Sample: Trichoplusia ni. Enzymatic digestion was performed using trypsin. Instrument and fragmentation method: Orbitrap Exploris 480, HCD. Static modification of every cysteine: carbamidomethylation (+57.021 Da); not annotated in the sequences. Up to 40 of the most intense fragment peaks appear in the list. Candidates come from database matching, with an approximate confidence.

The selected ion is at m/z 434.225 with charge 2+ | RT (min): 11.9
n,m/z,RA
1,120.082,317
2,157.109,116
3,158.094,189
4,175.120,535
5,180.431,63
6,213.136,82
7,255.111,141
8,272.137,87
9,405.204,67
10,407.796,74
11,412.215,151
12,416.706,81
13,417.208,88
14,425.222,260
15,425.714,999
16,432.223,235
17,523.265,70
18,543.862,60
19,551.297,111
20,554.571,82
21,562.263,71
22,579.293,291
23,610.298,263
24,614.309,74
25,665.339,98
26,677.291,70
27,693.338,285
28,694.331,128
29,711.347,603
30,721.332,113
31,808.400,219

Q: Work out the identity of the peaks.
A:
ion	m/z
y1	175.120
y4	523.265
y5	610.298
y6	711.347
b4	432.223
b5	579.293
b6	693.338
y1-H2O	157.109
y1-NH3	158.094
y2-NH3	272.137
b5-NH3	562.263
a5	551.297
a6	665.339
parent-H2O++	425.222
parent-NH3++	425.714
immonium F	120.082

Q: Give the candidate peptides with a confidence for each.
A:
1. RTSSFNR [99%]

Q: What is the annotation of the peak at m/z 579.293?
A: Assignment for m/z 579.293: b5, i.e. the first 5 residues (RTSSF), charge 1+.